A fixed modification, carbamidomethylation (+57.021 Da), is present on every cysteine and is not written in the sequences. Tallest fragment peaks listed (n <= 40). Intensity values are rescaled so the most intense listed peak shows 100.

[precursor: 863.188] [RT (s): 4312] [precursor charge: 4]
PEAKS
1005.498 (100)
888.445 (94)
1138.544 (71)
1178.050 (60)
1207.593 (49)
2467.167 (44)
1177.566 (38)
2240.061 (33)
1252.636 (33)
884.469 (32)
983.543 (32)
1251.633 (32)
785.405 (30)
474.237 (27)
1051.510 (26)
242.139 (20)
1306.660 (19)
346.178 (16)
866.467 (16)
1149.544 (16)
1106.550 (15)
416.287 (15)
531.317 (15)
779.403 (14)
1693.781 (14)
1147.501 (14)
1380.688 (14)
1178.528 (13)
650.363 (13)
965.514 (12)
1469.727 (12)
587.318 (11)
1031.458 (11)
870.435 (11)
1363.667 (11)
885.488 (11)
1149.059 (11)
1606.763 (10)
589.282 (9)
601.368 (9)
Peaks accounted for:
* 650.363 = y5
* 779.403 = y6 +E
* 1005.498 = y8 +PE
* 1106.550 = y9 +T
* 1207.593 = y10 +T
* 1306.660 = y11 +V
* 1469.727 = y12 +Y
* 1606.763 = y13 +H
* 2240.061 = y19
* 1149.059 = y20++ +G
* 1177.566 = y21++ +G
* 2467.167 = y22 +L
* 589.282 = b6
* 785.405 = b8 +PV
* 884.469 = b9 +V
* 983.543 = b10 +V
* 866.467 = b9-H2O
Match: LTGSTEPVVVLGGPANTYSHYVTTPEEYAIQR
Assignment confidence: 90%
Molecular formula: C154H237N39O51; Source protein: Neutral ceramidase (SMACR_03841, A0A8S9A0L2); Neutral mass: 3448.723 Da; Residues the ladder does not order: L1-E6, P7-V8, P14-S19, P25-E26, Y28-R32

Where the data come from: Taxonomy: Sordaria macrospora. Conditions of this sample: strain: R19027 (wild type); genotype: wild type; genome: PRJNA391581; material: mycelium; time: 7 days; medium: BMM liquid medium; method: trypsin digestion, pH 8. Digestion was done with trypsin.